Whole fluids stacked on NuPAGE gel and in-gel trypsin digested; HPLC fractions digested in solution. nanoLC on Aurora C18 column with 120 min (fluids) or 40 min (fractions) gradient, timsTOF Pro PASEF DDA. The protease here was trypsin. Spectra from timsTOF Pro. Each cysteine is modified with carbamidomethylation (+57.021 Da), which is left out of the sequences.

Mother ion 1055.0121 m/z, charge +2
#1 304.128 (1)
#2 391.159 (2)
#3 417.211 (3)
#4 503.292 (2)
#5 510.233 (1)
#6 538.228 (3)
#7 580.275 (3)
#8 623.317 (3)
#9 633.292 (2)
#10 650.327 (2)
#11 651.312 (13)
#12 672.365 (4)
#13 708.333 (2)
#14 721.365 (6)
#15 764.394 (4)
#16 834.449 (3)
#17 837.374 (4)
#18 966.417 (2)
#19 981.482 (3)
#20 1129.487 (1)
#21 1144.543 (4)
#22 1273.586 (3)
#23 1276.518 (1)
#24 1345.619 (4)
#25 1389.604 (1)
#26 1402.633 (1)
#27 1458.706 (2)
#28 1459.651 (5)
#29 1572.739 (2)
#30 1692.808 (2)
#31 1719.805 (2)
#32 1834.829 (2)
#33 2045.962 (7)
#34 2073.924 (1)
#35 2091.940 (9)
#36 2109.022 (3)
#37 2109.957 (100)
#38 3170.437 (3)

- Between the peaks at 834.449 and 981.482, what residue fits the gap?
  The interval measures 147.033 and matches methionine (M) with oxidation, residue mass 147.035.

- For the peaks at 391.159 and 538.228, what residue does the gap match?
  The distance between the peaks is 147.069, which fits the residue mass of phenylalanine (F), 147.068.

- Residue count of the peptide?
  Number of residues: 17.

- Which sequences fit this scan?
  * FQDFLGKEYM(ox)IAM(ox)QSLR (99%)

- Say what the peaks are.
  651.312 b(5), 721.365 y(6), 1144.543 y(9), 981.482 y(8), 623.317 a(5), 538.228 b(4), 1273.586 y(10), 834.449 y(7), 503.292 y(4), 391.159 b(3), 650.327 y(5), 708.333 b(6), 1458.706 y(12), 510.233 a(4)

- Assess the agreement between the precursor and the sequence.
  Calculation gives m/z 1055.0108, hence an error of +1.2 ppm.

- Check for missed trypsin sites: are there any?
  Uncut after K7; total 1.

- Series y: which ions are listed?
  y4, y5, y6, y7, y8, y9, y10 and y12.

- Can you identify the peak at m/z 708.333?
  Ion b(6) is the peak at m/z 708.333: the first 6 residues (FQDFLG), charge 1+.